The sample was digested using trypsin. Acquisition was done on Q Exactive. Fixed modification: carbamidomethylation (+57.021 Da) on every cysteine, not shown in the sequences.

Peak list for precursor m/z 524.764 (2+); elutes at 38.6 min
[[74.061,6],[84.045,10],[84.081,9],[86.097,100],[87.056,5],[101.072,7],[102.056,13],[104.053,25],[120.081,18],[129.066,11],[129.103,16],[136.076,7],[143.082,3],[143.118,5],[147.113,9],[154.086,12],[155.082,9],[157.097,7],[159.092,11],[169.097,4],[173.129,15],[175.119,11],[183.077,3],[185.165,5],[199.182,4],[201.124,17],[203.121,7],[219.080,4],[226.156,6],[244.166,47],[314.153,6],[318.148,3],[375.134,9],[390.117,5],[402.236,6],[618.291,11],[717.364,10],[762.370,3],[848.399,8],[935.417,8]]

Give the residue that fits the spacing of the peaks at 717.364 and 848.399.
Delta = 131.035; match: methionine (M) (residue mass 131.040).

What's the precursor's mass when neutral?
1047.513 Da. Working: subtract the proton mass 1.00728 from the m/z, then multiply by 2.

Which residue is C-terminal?
That is lysine (K).

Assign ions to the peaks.
ion	m/z
y1 +K	147.113
y2 +P	244.166
y5 +MQD	618.291
y6 +V	717.364
y7 +M	848.399
b2 +IS	201.124
y1-H2O	129.103
y2-H2O	226.156
b3-H2O	314.153
a2	173.129
int(SM)	219.080
int(SMV)	318.148
int(MQD)	375.134
immonium Q-NH3	84.045
immonium K-NH3	84.081
immonium L/I	86.097
immonium Q	101.072
immonium M	104.053

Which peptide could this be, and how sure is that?
1. ISMVMQDPK	0.99

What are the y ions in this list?
y1, y2, y5, y6 and y7.